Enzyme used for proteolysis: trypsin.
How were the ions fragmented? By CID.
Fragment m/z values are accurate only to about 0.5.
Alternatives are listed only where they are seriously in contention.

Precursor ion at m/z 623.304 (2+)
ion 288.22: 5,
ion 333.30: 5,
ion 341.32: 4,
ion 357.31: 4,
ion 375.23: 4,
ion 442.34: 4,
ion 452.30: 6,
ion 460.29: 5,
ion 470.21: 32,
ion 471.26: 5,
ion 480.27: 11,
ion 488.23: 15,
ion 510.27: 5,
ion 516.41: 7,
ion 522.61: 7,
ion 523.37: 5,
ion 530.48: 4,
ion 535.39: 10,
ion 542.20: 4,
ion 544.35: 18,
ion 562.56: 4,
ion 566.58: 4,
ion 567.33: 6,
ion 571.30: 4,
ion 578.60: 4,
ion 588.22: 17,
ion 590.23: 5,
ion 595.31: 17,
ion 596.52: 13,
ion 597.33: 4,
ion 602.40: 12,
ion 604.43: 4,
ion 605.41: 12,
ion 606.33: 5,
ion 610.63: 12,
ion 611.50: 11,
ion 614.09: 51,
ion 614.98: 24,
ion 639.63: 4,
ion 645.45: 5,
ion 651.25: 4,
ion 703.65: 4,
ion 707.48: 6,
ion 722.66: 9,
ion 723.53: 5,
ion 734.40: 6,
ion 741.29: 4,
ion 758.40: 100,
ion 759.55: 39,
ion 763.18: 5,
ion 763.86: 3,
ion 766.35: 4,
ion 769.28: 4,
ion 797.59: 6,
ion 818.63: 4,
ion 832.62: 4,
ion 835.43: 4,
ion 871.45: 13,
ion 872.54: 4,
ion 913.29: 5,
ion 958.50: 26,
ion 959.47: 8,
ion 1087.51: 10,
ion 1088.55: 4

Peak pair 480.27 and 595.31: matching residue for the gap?
A residue mass of 115.03, that of aspartate (D), matches the observed gap of 115.04.

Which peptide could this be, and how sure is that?
SAESIYDFSVK - firm, 99%

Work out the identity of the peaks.
| m/z | ion |
|---|---|
| 758.40 | y(6) |
| 614.09 | parent-H2O++ |
| 759.55 | y(6) 13C |
| 470.21 | b(5)-H2O |
| 958.50 | y(8) |
| 544.35 | y(9)++ |
| 595.31 | y(5) |
| 488.23 | b(5) |
| 871.45 | y(7) |
| 480.27 | y(4) |
| 535.39 | y(9)-H2O++ |
| 1087.51 | y(9) |
| 959.47 | y(8) 13C |
| 460.29 | a(5) |
| 288.22 | b(3) |
| 333.30 | y(3) |
| 471.26 | b(5)-H2O 13C |
| 651.25 | b(6) |
| 766.35 | b(7) |
| 872.54 | y(7) 13C |
| 375.23 | b(4) |
| 1088.55 | y(9) 13C |

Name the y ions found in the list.
y3, y4, y5, y6, y7, y8 and y9.